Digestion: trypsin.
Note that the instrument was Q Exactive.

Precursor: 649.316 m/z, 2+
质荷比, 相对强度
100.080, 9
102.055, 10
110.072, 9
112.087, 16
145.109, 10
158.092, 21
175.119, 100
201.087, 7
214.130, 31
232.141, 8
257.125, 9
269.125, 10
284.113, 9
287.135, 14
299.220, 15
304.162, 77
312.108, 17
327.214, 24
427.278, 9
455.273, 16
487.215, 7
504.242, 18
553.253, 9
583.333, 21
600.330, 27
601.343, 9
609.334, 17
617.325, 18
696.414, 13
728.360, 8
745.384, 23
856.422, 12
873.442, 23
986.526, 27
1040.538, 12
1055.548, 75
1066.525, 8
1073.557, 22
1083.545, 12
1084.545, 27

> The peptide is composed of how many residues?
Peptide length = 9 residues.

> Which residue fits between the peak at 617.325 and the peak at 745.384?
For a gap of 128.059, the match is glutamine (Q), with residue mass 128.059.

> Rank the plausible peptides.
(+144.10)-S(+79.97)LQQLAEER
Posterior probability: 99%

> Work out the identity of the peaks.
102.06  imm(E)
112.09  imm(R-NH3)
145.11  cleaved tag
158.09  y1-NH3
175.12  y1
201.09  int. AE
257.13  int. QQ
284.11  a1
287.14  y2-NH3
304.16  y2
312.11  b1
327.21  b2-H3PO4
455.27  b3-H3PO4
487.22  y4-NH3
504.24  y4
553.25  b3
583.33  b4-H3PO4
600.33  prec-H3PO4++
617.33  y5
696.41  b5-H3PO4
728.36  y6-NH3
745.38  y6
856.42  y7-NH3
873.44  y7
986.53  y8

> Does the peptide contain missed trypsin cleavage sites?
None.

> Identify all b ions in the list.
b1 and b3.

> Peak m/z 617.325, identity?
What appears at m/z 617.325 is y5, namely the last 5 residues (LAEER), charge 1+.